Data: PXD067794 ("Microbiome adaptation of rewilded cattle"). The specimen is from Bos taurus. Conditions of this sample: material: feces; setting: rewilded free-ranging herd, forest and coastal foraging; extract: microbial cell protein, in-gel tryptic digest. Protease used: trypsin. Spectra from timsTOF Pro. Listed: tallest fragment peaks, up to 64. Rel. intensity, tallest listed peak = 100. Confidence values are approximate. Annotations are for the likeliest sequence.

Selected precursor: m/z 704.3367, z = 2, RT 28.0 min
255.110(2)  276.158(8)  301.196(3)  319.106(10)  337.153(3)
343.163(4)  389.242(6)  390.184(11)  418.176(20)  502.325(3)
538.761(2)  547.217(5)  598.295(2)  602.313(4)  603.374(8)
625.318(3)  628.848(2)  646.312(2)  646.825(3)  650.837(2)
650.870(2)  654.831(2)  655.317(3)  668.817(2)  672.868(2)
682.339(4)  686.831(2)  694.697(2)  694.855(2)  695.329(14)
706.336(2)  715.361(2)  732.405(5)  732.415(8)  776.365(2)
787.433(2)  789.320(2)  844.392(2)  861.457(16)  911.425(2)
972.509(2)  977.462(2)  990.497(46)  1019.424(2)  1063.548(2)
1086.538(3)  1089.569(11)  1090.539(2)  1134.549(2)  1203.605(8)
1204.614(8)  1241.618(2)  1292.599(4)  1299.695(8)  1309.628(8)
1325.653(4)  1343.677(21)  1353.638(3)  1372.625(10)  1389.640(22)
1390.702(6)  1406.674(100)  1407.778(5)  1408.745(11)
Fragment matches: y(2) +EK (276.158) | y(3) +I (389.242) | y(4) +L (502.325) | y(5) +T (603.374) | y(6) +E (732.415) | y(7) +E (861.457) | y(8) +E (990.497) | y(9) +V (1089.569) | y(10) +N (1203.605) | y(10)++ (602.313) | b(3) +GM[Oxidation]N (319.106) | b(4) +V (418.176) | b(5) +E (547.217) | b(9) (1019.424) | b(3)-CH4SO (255.110) | a(4) (390.184) | parent-H2O++ (695.329) | int NVE (343.163) | y(10) iso1 (1204.614)
Suggested sequence: GM[Oxidation]NVEEETLIEK
Est. probability: 99%
Mods: oxidation on M2
Molecular formula: C58H98N14O24S
Calculated monoisotopic mass: 1406.6599 Da
Intensity explained: 41%
Backbone bonds with an ion: 9 of 11
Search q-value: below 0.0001
Source protein: Mucin 13, cell surface associated (MUC13, E1BAQ3)
Precursor neutral mass: 1406.659 Da
Residues the ladder does not order: G1-M2, E11-K12